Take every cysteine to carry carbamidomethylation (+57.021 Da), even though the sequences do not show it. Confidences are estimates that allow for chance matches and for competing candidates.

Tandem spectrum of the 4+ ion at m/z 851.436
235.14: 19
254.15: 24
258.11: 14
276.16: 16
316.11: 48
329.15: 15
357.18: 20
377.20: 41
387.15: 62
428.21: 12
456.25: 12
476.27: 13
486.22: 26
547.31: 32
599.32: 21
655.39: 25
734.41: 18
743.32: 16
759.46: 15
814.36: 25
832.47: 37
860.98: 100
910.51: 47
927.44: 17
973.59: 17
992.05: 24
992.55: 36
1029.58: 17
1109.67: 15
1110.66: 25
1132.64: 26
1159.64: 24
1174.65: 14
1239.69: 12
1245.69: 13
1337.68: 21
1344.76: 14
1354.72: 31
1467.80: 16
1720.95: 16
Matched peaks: y2 at 276.16 | y3 at 377.20 | y4 at 476.27 | y5 at 547.31 | y7 at 759.46 | y9 at 973.59 | y10 at 1110.66 | y11 at 1239.69 | y12 at 1354.72 | y13 at 1467.80 | y13++ at 734.41 | y15++ at 832.47 | y16 at 1720.95 | y16++ at 860.98 | y17++ at 910.51 | y18++ at 992.05 | b3 at 316.11 | b4 at 387.15 | b5 at 486.22 | b7 at 743.32 | b8 at 814.36 | b9 at 927.44 | internal VGP at 254.15 | internal QE at 258.11 | internal QEA at 329.15 | internal VQE at 357.18 | internal EAVQ at 428.21 | y18++ 13C at 992.55
Suggested sequence: DAEAVQEALADSGYYVGPVIDEHTLLVAVTEK, 99%
Intensity explained: 78% | Bonds covered: 20 of 31 | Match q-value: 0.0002 | Residues the ladder does not order: D1-E3, Q6-E7, A10-Y14, P18-V19, T24-L25, L26-V27, E31-K32

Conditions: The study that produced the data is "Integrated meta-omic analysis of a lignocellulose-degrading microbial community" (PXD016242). Sample conditions: organism: SEM1b microbial consortium (Ruminiclostridium thermocellum, Coprothermobacter proteolyticus, Methanothermobacter thermautotrophicus and others); material: cells from culture; medium: spruce cellulose medium; time: 23 h. The digest was prepared with trypsin. Note that the data were acquired on Q Exactive with HCD fragmentation.